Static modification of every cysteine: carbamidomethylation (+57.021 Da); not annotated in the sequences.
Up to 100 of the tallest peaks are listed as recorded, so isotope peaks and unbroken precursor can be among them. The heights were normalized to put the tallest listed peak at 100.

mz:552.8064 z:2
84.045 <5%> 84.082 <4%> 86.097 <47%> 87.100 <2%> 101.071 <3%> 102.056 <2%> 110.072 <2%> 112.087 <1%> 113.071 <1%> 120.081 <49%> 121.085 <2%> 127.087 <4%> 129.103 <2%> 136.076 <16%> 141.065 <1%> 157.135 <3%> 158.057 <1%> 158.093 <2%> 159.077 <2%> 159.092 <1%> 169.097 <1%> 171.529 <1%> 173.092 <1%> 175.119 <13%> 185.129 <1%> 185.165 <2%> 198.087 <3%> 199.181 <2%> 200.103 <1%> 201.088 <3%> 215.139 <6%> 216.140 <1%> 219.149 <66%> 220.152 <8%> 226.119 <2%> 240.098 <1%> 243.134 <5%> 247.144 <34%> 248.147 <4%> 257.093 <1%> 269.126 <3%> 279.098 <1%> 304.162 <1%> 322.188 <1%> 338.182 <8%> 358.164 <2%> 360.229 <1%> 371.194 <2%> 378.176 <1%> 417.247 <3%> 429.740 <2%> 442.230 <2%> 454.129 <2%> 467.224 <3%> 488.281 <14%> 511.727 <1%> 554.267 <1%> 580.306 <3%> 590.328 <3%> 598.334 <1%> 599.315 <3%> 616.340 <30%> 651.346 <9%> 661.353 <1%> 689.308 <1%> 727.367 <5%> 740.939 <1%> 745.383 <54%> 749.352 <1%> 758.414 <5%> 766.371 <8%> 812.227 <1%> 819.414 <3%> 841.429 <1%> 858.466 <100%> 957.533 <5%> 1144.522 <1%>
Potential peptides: {"FVIEQALER": "99%"}
Formula: C50H81N13O15
Theoretical neutral mass: 1103.5975 Da
Bonds covered: 8 of 8
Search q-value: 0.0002
Precursor neutral mass: 1103.598 Da
Order not shown by the fragments: none
Assigned peaks:
y1 175.119
y2 304.162
y3 417.247
y4 488.281
y5 616.340
y6 745.383
y7 858.466
y7²⁺ 429.740
y8 957.533
b2 247.144
b3 360.229
y1-NH3 158.093
y5-H2O 598.334
y6-H2O 727.367
b5-H2O 599.315
a2 219.149
AL-CO internal 157.135
AL internal 185.129
QA internal 200.103
IE-CO internal 215.139
IE internal 243.134
IEQ internal 371.194
IEQA internal 442.230
imm(E-H2O) 84.045
imm(L/I) 86.097
imm(Q) 101.071
imm(E) 102.056
imm(R-NH3) 112.087
imm(F) 120.081
imm(L/I) 13C 87.100
imm(F) 13C 121.085
IE-CO internal 13C 216.140
a2 13C 220.152
b2 13C 248.147

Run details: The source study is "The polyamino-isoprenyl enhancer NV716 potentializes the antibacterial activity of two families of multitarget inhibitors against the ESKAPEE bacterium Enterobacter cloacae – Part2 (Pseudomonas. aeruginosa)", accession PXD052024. The sample was sourced from Pseudomonas aeruginosa BWHPSA046. Conditions of this sample: strain: PAO1; material: total cell lysate; extract: streptavidin enrichment of desthiobiotin-clicked proteins. Protease: trypsin. Acquisition instrument: Q Exactive Plus. The peak lists were processed by MaxQuant, which moves fragments of known charge to their 1+ m/z.